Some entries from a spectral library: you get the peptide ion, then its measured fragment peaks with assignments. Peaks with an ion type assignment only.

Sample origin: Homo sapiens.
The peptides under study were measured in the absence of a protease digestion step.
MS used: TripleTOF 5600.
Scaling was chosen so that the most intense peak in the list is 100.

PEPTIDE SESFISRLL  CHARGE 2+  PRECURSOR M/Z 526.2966
120.080 ... 2 [immonium F]
189.089 ... 33 [a2]
199.074 ... 3 [b2-18]
207.115 ... 10 [int SF-28]
217.082 ... 31 [b2]
235.110 ... 4 [int SF]
245.184 ... 2 [y2]
286.104 ... 7 [b3-18]
304.117 ... 7 [b3]
357.228 ... 3 [int ISR]
395.200 ... 2 [b7-18^2]
401.291 ... 5 [y3]
433.173 ... 13 [b4-18]
470.306 ... 3 [y4-18]
488.317 ... 41 [y4]
583.393 ... 3 [y5-18]
601.403 ... 56 [y5]
748.477 ... 32 [y6]
807.403 ... 11 [b7]
817.478 ... 2 [y7-18]
835.505 ... 100 [y7]
946.529 ... 3 [y8-18]
1051.580 ... 4 [precursor]
Confidence: 99%

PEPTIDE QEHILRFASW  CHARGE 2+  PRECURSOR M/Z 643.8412
110.072 ... 60 [immonium H]
120.083 ... 8 [immonium F]
159.092 ... 16 [immonium W]
205.097 ... 42 [y1]
223.156 ... 38 [int HI-28]
230.115 ... 10 [a2]
240.100 ... 53 [b2-18]
241.085 ... 6 [b2-17]
251.150 ... 20 [int HI]
270.194 ... 5 [int LR]
292.131 ... 47 [y2]
377.155 ... 28 [b3-18]
378.146 ... 86 [b3-17]
383.277 ... 9 [int ILR]
395.167 ... 28 [b3]
454.243 ... 14 [b7-17^2]
480.258 ... 9 [a4]
489.272 ... 13 [b8-18^2]
491.222 ... 18 [b4-17]
498.280 ... 5 [b8^2]
508.252 ... 5 [b4]
510.236 ... 6 [y4]
604.319 ... 5 [b5-17]
634.831 ... 100 [precursor-18^2]
649.306 ... 8 [y5-17]
666.335 ... 22 [y5]
759.432 ... 12 [b6-18]
760.411 ... 35 [b6-17]
779.426 ... 77 [y6]
892.506 ... 69 [y7]
906.498 ... 12 [b7-18]
978.511 ... 51 [b8-17]
995.542 ... 6 [b8]
1029.567 ... 49 [y8]
1064.577 ... 26 [b9-18]
1065.566 ... 26 [b9-17]
1082.566 ... 30 [b9]
1286.674 ... 87 [precursor]
Confidence: 99%